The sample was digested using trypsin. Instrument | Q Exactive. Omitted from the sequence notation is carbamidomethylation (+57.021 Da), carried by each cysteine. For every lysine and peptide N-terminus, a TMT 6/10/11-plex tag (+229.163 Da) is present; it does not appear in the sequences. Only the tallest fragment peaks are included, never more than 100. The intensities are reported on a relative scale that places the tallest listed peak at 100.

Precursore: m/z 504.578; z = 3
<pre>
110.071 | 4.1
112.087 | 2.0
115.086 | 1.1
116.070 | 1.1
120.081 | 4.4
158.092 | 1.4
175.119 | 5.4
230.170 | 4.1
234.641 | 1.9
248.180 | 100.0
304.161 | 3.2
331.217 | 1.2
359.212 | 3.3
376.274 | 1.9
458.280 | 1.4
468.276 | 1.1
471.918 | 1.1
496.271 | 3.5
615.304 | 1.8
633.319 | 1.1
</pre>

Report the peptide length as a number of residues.
The peptide has 9 residues.

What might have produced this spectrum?
  EHFRS[+79.9663]LEER, probability 0.98

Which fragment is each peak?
{"175.119": "y1", "120.081": "immonium F", "230.170": "intact tag", "110.071": "immonium H", "496.271": "b2", "359.212": "b1", "304.161": "y2", "112.087": "immonium R-17", "615.304": "y5-98", "158.092": "y1-17", "331.217": "a1", "468.276": "a2", "471.918": "p-98^3"}

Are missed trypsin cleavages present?
Cleavage did not occur after R4; the total is 1.

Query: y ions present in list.
y1 and y2.